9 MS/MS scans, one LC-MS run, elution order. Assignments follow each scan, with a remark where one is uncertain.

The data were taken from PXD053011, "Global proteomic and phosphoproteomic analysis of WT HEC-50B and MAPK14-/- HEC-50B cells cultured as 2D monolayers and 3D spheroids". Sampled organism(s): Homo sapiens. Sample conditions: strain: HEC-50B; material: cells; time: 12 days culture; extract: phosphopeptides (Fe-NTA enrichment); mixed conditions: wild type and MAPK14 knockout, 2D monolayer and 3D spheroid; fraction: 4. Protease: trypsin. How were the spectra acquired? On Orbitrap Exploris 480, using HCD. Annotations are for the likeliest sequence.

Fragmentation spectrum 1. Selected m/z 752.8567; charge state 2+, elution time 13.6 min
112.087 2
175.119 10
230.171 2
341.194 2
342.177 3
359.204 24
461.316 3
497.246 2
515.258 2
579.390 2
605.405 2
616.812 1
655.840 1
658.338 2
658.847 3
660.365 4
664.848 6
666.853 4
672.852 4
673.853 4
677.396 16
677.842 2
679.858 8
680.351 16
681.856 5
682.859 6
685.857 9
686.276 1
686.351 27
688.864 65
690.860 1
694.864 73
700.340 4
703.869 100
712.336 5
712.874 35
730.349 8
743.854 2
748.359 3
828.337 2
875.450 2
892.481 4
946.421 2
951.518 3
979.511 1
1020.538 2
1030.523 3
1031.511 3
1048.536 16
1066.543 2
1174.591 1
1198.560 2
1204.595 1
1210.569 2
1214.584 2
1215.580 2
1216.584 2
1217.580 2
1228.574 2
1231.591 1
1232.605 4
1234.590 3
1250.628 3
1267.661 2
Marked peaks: imm. R-NH3 (112.087) | y1 (175.119) | y3-H2O (341.194) | y3-NH3 (342.177) | y3 (359.204) | b1 (461.316) | y5-H3PO4 (515.258) | b9-H3PO4 2+ (616.812) | b3-NH3 (660.365) | b3 (677.396) | parent-H3PO4 2+ (703.869) | y7-H3PO4 (730.349) | parent-H2O 2+ (743.854) | b5-NH3 (875.450) | b5 (892.481) | y9-H3PO4 (946.421) | a6 (951.518) | b6 (979.511) | b7-H3PO4 (1048.536)
Interpretation: [TMTpro]-RTDTNSS[Phospho]PSR [secure, 98%]
Calculated mass: 1503.7003 Da; Matched intensity: 38%; Bonds covered: 6 of 9; From protein: Cytoplasmic dynein 2 intermediate chain 1 (DYNC2I1, Q8WVS4); Residues: 451-460; Taxon: Homo sapiens

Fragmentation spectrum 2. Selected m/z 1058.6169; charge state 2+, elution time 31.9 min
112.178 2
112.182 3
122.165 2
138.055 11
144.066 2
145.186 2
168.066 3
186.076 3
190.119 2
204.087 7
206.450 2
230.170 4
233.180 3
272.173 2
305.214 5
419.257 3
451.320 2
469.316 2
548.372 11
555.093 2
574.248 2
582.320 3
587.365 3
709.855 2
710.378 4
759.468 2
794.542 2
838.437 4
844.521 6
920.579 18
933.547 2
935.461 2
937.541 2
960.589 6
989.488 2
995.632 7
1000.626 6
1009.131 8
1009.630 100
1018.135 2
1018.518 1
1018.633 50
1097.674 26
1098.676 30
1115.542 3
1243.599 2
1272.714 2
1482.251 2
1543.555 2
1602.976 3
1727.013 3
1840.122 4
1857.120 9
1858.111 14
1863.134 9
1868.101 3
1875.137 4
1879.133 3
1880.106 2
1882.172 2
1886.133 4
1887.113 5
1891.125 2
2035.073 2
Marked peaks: intact tag (305.214) | y1 (451.320) | y2 (548.372) | b6-H3PO4 2+ (587.365) | b2 (794.542) | y5 (844.521) | b4-H3PO4 (920.579) | y6 (1000.626) | parent-H3PO4 2+ (1009.131) | parent-H3PO4 2+ isotope (1009.630) | y7 (1097.674) | y7 isotope (1098.676)
Interpretation: [TMTpro]-GK[TMTpro]GS[Phospho]PRPQAPK[TMTpro] isolated at M+1 [secure, 99%]
Calculated mass: 2114.2183 Da; Matched intensity: 50%; Bonds covered: 6 of 10; From protein: Nucleolar and coiled-body phosphoprotein 1 (NOLC1, Q14978); Residues: 535-545; Taxon: Homo sapiens

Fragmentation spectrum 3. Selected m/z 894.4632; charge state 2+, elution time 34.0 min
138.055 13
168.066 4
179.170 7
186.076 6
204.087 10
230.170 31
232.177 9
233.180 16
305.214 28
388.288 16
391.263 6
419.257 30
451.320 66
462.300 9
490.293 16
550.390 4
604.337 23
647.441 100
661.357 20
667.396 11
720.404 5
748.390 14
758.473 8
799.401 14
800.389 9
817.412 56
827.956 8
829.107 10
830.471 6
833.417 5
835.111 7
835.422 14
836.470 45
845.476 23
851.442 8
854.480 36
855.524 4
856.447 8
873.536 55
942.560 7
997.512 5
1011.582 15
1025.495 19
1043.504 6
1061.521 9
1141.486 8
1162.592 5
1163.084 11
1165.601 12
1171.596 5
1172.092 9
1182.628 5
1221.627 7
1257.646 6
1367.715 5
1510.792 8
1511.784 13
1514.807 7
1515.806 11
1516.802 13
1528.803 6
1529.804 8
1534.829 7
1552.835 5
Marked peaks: intact tag (305.214) | a1 (391.263) | b1 (419.257) | y1 (451.320) | a2 (462.300) | b2 (490.293) | y2 (550.390) | b3 (604.337) | y3 (647.441) | b4 (661.357) | b5 (748.390) | y4-H2O (758.473) | b6-H3PO4 (817.412) | parent-H3PO4 2+ (845.476) | y5-H2O (855.524) | y5 (873.536) | y6-H3PO4 (942.560) | b8-H3PO4 (1043.504) | b8 (1141.486)
Interpretation: [TMTpro]-NANGSS[Phospho]PEPVK[TMTpro] [secure, 99%]
Calculated mass: 1786.9112 Da; Matched intensity: 50%; Bonds covered: 9 of 10; From protein: MAP7 domain-containing protein 1 (MAP7D1, Q3KQU3); Residues: 737-747; Taxon: Homo sapiens

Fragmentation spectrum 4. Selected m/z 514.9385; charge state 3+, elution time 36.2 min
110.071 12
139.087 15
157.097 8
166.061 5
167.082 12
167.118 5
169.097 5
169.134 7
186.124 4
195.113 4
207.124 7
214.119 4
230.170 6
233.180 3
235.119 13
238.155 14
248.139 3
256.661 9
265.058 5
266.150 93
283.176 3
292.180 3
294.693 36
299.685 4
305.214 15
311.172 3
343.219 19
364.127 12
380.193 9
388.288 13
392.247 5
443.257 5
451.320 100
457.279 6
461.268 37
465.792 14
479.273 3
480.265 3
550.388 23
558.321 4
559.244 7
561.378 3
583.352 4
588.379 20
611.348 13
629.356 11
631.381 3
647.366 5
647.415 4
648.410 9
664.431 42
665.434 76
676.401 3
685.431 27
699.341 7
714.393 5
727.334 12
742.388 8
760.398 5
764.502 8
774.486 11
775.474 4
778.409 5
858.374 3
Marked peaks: imm. H (110.071) | y2 2+ (294.693) | intact tag (305.214) | y3 2+ (343.219) | b1 (392.247) | y1 (451.320) | b2-H3PO4 (461.268) | b3-H3PO4 (558.321) | b2 (559.244) | y2 (588.379) | b4-H3PO4 (629.356) | y3 (685.431) | a4 (699.341) | b4 (727.334) | b5-H3PO4 (760.398) | b5 (858.374)
Interpretation: [TMTpro]-SS[Phospho]PAMPHK[TMTpro] [secure, 98%]
Calculated mass: 1541.7922 Da; Matched intensity: 38%; Bonds covered: 6 of 7; From protein: TRAF2 and NCK-interacting protein kinase (TNIK, Q9UKE5); Residues: 547-554; Taxon: Homo sapiens

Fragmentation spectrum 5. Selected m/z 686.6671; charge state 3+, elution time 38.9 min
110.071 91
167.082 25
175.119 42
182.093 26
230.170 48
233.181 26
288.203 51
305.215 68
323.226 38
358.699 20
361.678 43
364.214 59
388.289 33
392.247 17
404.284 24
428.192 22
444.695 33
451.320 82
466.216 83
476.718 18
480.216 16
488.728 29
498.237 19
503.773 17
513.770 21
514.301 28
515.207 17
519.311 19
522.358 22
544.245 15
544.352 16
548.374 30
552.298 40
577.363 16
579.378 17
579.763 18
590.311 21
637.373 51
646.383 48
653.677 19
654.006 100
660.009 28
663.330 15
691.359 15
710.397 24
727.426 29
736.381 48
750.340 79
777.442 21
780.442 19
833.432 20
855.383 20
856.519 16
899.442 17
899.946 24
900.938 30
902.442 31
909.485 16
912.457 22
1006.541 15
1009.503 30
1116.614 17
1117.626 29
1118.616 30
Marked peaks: y1 (175.119) | y2 (288.203) | intact tag (305.215) | y6 2+ (364.214) | y9 2+ (513.770) | y4 (514.301) | parent-H3PO4 3+ (654.006) | b4-H3PO4 (663.330) | y6-NH3 (710.397) | y6 (727.426) | y14 2+ (736.381) | b6-H3PO4 (833.432) | y8-NH3 (912.457) | y9-NH3 (1009.503)
Interpretation: [TMTpro]-S[Phospho]DSSLGTPSDGRPELR [uncertain, 55%]; [TMTpro]-SDS[Phospho]SLGTPSDGRPELR [outside chance, 35%]; [TMTpro]-SDSS[Phospho]LGTPSDGRPELR [outside chance, 5%]
From protein: Cdc42-interacting protein 4 (TRIP10, Q15642); Residues: 296-311; Taxon: Homo sapiens

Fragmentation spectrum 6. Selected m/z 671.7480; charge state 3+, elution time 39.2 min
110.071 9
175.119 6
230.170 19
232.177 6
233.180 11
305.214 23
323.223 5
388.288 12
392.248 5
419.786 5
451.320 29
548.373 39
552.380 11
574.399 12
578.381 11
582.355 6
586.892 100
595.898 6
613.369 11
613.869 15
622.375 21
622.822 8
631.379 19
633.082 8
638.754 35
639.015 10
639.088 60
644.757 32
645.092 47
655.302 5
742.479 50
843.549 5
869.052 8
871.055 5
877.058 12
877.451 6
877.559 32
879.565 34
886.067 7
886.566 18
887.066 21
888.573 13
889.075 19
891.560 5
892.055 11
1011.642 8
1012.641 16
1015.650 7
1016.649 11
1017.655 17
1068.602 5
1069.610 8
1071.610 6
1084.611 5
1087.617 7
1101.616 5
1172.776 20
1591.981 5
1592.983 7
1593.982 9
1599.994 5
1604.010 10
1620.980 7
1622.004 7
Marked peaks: intact tag (305.214) | y1 (451.320) | y2 (548.373) | b4 2+ (552.380) | b2 (574.399) | b5-H3PO4 2+ (586.892) | parent-H3PO4 3+ (638.754) | parent-H3PO4 3+ isotope (639.088) | y4 (742.479) | b5-H3PO4 (1172.776)
Interpretation: [TMTpro]-LRPK[TMTpro]S[Phospho]PPPK[TMTpro] isolated at M+1 [secure, 99%]
Calculated mass: 2011.2165 Da; Matched intensity: 38%; Bonds covered: 5 of 8; From protein: N(6)-adenosine-methyltransferase non-catalytic subunit METTL14 (METTL14, Q9HCE5); Residues: 395-403; Taxon: Homo sapiens

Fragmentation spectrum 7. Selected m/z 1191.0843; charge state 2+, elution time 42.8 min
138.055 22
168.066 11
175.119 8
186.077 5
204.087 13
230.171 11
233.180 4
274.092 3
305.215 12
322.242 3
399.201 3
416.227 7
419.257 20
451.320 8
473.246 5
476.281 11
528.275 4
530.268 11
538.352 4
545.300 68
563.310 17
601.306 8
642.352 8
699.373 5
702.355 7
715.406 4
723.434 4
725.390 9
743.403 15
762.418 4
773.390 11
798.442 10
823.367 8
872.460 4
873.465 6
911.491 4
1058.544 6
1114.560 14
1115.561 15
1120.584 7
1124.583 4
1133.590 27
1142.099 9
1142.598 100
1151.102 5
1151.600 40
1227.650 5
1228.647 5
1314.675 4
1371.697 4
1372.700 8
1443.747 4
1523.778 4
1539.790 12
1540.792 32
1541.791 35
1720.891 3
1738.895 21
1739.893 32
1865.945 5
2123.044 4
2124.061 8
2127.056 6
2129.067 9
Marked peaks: y1 (175.119) | intact tag (305.215) | y4-NH3 (399.201) | y4 (416.227) | b1 (419.257) | y5 (473.246) | b2 (476.281) | y6 (530.268) | b3-H3PO4 (545.300) | y7 (601.306) | b4-H3PO4 (642.352) | y8 (702.355) | b5-H3PO4 (743.403) | y9 (773.390) | b5-H2O (823.367) | y10 (872.460) | y10 isotope (873.465) | b7-H3PO4 (911.491) | y14 (1114.560) | y14 isotope (1115.561) | y15 (1227.650) | y15 isotope (1228.647) | y16 (1314.675) | y17 (1371.697) | y17 isotope (1372.700) | y19 (1539.790) | y19 isotope (1540.792) | y19 2nd isotope (1541.791)
Interpretation: [TMTpro]-NGS[Phospho]PTPAGSLGGGAVATAGGPGSR isolated at M+1 [uncertain, 50%]; [TMTpro]-NGSPT[Phospho]PAGSLGGGAVATAGGPGSR isolated at M+1 [uncertain, 45%]
From protein: Protein FAM117B (FAM117B, Q6P1L5); Residues: 8-31; Taxon: Homo sapiens

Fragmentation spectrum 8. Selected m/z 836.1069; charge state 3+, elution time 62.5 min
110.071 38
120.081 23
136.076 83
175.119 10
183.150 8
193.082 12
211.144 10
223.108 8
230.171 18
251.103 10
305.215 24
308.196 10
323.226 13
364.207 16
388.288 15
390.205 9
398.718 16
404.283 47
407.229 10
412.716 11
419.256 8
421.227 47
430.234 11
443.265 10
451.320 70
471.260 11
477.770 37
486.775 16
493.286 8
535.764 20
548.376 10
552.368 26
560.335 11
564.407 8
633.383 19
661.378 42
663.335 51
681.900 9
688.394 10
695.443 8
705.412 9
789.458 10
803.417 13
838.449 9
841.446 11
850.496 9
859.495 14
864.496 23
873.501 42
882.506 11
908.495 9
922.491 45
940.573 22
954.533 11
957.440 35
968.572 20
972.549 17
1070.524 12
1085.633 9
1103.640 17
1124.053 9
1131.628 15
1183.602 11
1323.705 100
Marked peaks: imm. Y (136.076) | y2 (193.082) | intact tag (305.215) | int(PPL) (308.196) | b1 (404.283) | int(PPLY) (471.260) | int(PARPA) (493.286) | b3-H3PO4 (560.335) | y6 (663.335) | b4-H3PO4 (688.394) | b11-H3PO4 2+ (705.412) | b13-H3PO4 2+ (789.458) | b13 2+ (838.449) | b15-H3PO4 2+ (873.501) | b15 2+ (922.491) | b6 (957.440) | b7-H3PO4 (972.549) | b7 (1070.524) | b8-H3PO4 (1085.633) | b8 (1183.602) | y13 (1323.705)
Interpretation: [TMTpro]-VSS[Phospho]QGNLIPARPAPAPPLYSS [uncertain, 60%]; [TMTpro]-VS[Phospho]SQGNLIPARPAPAPPLYSS [outside chance, 35%]
From protein: Disintegrin and metalloproteinase domain-containing protein 9 (ADAM9, Q13443); Residues: 797-817; Taxon: Homo sapiens

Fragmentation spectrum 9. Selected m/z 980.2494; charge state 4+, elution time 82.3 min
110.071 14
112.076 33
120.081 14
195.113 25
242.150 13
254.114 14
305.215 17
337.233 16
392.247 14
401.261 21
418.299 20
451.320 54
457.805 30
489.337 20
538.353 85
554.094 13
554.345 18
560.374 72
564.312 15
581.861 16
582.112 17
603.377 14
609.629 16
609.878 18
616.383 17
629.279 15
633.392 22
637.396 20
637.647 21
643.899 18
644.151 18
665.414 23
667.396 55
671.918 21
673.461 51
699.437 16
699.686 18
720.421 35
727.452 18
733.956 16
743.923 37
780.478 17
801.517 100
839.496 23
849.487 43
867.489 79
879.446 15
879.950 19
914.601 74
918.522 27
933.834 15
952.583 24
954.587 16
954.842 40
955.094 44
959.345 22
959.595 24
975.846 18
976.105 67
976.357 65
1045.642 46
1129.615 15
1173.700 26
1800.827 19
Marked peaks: intact tag (305.215) | b1 (418.299) | y1 (451.320) | b2 (489.337) | y2 (538.353) | b3 (560.374) | int(PSSLEN[Deamidated]) (629.279) | y3 (667.396) | b4 (673.461) | y4 (780.478) | b5 (801.517) | b6 (914.601) | b7 (1045.642) | b8 (1173.700)
Interpretation: [TMTpro]-LAALQLMQQNASQLETPSSLEN[Deamidated]GGPS[Phospho]SLESK[TMTpro] [uncertain, 40%]; [TMTpro]-LAALQLMQQNASQLETPSSLENGGPSS[Phospho]LESK[TMTpro] isolated at M+1 [outside chance, 25%]; [TMTpro]-LAALQLMQQNASQLET[Phospho]PSSLENGGPSSLESK[TMTpro] isolated at M+1 [outside chance, 5%]; [TMTpro]-LAALQLMQQNASQLETPSSLENGGPS[Phospho]SLESK[TMTpro] isolated at M+1 [outside chance, 5%]